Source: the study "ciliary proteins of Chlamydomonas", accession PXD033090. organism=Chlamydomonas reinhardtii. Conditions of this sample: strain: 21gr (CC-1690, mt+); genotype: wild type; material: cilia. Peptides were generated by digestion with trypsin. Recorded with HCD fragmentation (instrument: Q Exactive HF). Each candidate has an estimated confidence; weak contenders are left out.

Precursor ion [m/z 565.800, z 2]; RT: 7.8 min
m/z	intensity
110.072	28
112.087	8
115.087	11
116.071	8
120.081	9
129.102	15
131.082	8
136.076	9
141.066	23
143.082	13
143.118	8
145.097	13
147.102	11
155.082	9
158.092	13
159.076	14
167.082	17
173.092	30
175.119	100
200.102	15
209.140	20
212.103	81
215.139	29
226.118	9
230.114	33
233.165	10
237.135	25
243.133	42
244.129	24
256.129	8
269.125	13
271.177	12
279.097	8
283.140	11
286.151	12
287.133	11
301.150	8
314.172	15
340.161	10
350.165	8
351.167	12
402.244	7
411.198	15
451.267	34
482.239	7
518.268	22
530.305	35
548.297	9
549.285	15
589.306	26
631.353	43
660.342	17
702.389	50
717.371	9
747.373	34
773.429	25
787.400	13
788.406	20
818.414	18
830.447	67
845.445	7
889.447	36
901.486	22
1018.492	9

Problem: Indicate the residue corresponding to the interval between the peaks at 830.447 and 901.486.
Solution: Gap of 71.039 observed, consistent with residue mass 71.037 for alanine (A).

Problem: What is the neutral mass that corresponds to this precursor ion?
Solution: 1129.585 Da, obtained as 2 × (m/z − 1.00728).

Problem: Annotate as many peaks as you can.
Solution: y1 +R (175.119) | y4 +GVA (402.244) | y6 +GA (530.305) | y7 +T (631.353) | y8 +A (702.389) | y9 +A (773.429) | y10 +G (830.447) | y11 +A (901.486) | b2 +GT (159.076) | b3 +A (230.114) | b4 +A (301.150) | y1-NH3 (158.092) | b2-H2O (141.066) | b3-H2O (212.103) | b4-H2O (283.140) | b5-H2O (340.161) | b6-H2O (411.198) | b7-H2O (482.239) | a2 (131.082) | int AA-CO (115.087) | int AA (143.082) | int TA-CO (145.097) | int TA-H2O (155.082) | int TA (173.092) | int AAG (200.102) | int TAA-H2O (226.118) | int TAA (244.129) | int TGAG (287.133) | imm R-NH3 (112.087)

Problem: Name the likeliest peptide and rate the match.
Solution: GTAAGAATGAGVAR
Est. probability: 99%

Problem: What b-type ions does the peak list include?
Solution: b2, b3 and b4.

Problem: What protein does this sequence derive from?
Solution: Uncharacterized protein (CHLRE_03g168000v5, A0A2K3DWV8), residues 514 to 527.

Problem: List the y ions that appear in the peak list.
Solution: y1, y4, y6, y7, y8, y9, y10 and y11.

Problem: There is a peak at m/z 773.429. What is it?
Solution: m/z 773.429 is y9: the last 9 residues (AATGAGVAR), charge 1+.